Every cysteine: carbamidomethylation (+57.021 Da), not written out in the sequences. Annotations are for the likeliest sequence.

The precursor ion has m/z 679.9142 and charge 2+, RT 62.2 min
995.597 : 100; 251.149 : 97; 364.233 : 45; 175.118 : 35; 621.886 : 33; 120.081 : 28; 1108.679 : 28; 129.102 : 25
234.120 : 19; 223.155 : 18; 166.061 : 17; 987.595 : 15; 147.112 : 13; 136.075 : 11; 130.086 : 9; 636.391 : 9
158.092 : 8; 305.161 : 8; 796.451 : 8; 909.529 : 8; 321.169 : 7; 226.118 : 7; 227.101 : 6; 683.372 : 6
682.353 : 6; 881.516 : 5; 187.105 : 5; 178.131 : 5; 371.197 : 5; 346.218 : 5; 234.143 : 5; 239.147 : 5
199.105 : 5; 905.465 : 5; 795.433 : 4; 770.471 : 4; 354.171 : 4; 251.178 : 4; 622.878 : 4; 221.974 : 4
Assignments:
m/z 995.597: y8
m/z 251.149: b2
m/z 364.233: b3
m/z 175.118: y1
m/z 1108.679: y9
m/z 223.155: a2
m/z 158.092: y1-NH3
m/z 226.118: internal PQ
m/z 881.516: y7-NH3
m/z 346.218: b3-H2O
Peptide call: LHLPQQLLLQR [90%]
Calculated mass: 1357.8194 Da | Precursor error: -4.1 ppm | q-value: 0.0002 | Source protein: E3 ubiquitin-protein ligase TRIM41 (Trim41, Q5NCC3) | Protein positions: 537-547 | Protein's organism: Mus musculus

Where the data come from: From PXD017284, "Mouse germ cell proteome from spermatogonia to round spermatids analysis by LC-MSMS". Source species: Mus musculus. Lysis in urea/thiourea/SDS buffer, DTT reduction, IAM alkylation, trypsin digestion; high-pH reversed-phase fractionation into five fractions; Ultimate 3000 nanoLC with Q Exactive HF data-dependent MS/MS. Sample details: material: male germ cells; fraction: fraction 5. The digestion used trypsin. Run on Q Exactive HF, fragmented with HCD.